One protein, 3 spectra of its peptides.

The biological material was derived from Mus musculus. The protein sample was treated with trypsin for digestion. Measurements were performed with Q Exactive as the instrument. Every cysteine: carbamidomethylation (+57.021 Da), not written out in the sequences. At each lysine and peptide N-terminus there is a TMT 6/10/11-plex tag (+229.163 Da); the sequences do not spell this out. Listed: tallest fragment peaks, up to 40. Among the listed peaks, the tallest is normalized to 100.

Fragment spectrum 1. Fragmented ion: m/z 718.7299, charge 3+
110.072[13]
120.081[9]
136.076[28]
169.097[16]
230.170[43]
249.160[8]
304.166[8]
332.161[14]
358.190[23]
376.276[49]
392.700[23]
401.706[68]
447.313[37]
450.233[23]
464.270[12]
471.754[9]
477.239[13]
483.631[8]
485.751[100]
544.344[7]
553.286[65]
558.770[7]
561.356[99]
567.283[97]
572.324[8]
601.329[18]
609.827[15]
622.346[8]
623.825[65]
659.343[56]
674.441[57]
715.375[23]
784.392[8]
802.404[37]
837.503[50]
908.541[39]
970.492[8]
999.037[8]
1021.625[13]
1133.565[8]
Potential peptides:
  AYHNSPAYLAYINAK (near certain)
Explained peaks: y1 at 376.276; y2 at 447.313; y3 at 561.356; y4 at 674.441; y5 at 837.503; y6 at 908.541; y7 at 1021.625; b2 at 464.270; b3 at 601.329; b4 at 715.375; b4²⁺ at 358.190; b5 at 802.404; b5²⁺ at 401.706; b6²⁺ at 450.233; b7 at 970.492; b7²⁺ at 485.751; b8 at 1133.565; b8²⁺ at 567.283; b9²⁺ at 623.825; b10²⁺ at 659.343; b5-H2O at 784.392; b5-H2O²⁺ at 392.700; b7-NH3²⁺ at 477.239; b8-NH3²⁺ at 558.770; PA internal at 169.097; PAY internal at 332.161; immonium H at 110.072; immonium Y at 136.076; cleaved tag at 230.170

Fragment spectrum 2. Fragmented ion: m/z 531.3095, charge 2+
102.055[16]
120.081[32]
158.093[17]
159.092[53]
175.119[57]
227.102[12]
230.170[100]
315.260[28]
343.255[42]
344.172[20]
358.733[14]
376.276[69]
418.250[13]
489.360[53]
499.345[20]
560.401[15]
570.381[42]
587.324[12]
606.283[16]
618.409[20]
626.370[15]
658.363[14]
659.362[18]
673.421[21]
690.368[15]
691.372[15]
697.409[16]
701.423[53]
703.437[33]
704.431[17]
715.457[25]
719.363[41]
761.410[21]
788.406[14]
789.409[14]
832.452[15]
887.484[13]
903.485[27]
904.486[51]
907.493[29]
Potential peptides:
  IIGGMWR (near certain)
Explained peaks: y1 at 175.119; y5 at 606.283; y6 at 719.363; b1 at 343.255; b4 at 570.381; b5 at 701.423; y1-NH3 at 158.093; y2-NH3 at 344.172; a1 at 315.260; immonium W at 159.092; cleaved tag at 230.170

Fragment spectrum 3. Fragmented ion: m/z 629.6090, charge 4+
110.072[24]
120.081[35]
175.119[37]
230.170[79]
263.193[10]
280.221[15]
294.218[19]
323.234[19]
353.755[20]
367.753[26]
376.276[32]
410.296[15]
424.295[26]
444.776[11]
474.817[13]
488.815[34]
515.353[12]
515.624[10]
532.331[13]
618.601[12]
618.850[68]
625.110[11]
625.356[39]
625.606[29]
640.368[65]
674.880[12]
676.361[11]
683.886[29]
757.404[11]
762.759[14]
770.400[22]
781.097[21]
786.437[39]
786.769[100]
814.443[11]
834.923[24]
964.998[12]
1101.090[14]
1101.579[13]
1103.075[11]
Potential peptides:
  KFLESTDSFNNELKR (near certain)
Explained peaks: y1 at 175.119; y3²⁺ at 323.234; y5²⁺ at 444.776; y8²⁺ at 618.850; y9²⁺ at 676.361; y11²⁺ at 770.400; y12²⁺ at 834.923; y14²⁺ at 964.998; b1²⁺ at 294.218; b2²⁺ at 367.753; b3²⁺ at 424.295; b4²⁺ at 488.815; b5²⁺ at 532.331; b7²⁺ at 640.368; b8²⁺ at 683.886; b10²⁺ at 814.443; b14³⁺ at 781.097; y2-NH3 at 515.353; b8-H2O²⁺ at 674.880; p-H2O⁴⁺ at 625.110; p-NH3⁴⁺ at 625.356; immonium F at 120.081; cleaved tag at 230.170; p-NH3⁴⁺ M+1 at 625.606

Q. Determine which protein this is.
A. SWI/SNF-related matrix-associated actin-dependent regulator of chromatin subfamily E member 1 (Smarce1, O54941).

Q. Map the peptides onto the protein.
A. IIGGMWR (99-105), AYHNSPAYLAYINAK (132-146), KFLESTDSFNNELKR (258-272).

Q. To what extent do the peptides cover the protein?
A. Of 411 residues, they cover 37 (9%).